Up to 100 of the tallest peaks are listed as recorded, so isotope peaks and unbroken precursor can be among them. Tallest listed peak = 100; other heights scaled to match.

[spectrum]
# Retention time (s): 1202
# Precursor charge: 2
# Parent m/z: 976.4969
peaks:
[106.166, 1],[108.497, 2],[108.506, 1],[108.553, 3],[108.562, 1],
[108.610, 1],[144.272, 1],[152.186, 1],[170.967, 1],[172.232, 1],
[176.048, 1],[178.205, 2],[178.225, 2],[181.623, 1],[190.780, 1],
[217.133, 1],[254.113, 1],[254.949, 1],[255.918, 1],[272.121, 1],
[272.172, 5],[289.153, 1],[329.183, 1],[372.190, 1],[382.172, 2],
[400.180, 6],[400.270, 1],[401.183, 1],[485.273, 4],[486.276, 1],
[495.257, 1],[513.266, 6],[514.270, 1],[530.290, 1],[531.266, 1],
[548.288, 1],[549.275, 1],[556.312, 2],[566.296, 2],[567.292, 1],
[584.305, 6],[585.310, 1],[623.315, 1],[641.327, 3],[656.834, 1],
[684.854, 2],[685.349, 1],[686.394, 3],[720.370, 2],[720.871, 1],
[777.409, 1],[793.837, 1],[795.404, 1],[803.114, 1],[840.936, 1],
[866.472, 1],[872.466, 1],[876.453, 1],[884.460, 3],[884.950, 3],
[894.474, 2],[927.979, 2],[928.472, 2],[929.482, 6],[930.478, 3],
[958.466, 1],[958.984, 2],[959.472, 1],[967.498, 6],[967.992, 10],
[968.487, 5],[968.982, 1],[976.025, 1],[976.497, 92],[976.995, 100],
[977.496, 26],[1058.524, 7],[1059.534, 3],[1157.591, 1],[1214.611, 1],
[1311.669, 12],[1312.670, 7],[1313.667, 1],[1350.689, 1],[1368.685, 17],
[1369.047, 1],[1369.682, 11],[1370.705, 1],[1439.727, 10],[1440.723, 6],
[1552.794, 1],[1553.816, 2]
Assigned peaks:
254.113	b3-H2O
272.121	b3
272.172	y2
329.183	int(SQL)
372.190	a4
382.172	b4-H2O
400.180	b4
400.270	y3
401.183	b4 iso1
485.273	a5
486.276	a5 iso1
495.257	b5-H2O
513.266	b5
514.270	b5 iso1
556.312	a6
566.296	b6-H2O
567.292	b6-H2O iso1
584.305	b6
585.310	b6 iso1
623.315	b7-H2O
641.327	b7
684.854	y14 2+
685.349	y14 2+ iso1
686.394	y6
720.370	y15 2+
720.871	y15 2+ iso1
777.409	b9-H2O
795.404	b9
866.472	a10
872.466	y8
876.453	b10-H2O
884.460	y18 2+
884.950	y18 2+ iso1
894.474	b10
927.979	y19 2+
928.472	y19 2+ iso1
929.482	y9
930.478	y9 iso1
967.498	parent-H2O 2+
967.992	parent-NH3 2+
968.487	parent-NH3 2+ iso1
968.982	parent-NH3 2+ iso2
976.497	parent 2+
976.995	parent 2+ iso1
977.496	parent 2+ iso2
1058.524	y10
1059.534	y10 iso1
1157.591	y11
1214.611	y12
1311.669	y13
1312.670	y13 iso1
1313.667	y13 iso2
1350.689	y14-H2O
1368.685	y14
1369.682	y14 iso1
1370.705	y14 iso2
1439.727	y15
1440.723	y15 iso1
1552.794	y16
Potential peptides:
* PSSQLAGPGVEGGEGTQKPR - 0.99
Monoisotopic mass: 1950.9759 Da
Backbone bonds with an ion: 15 of 19
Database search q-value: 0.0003
Termini: one end was not made by the enzyme
Order not shown by the fragments: G13-E14, G15-Q17, P19-R20

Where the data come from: The sample: run type: standard; material: synthetic tryptic peptide pool. Recorded with HCD fragmentation (instrument: Orbitrap Fusion ETD). Sample: chemically synthesised peptides.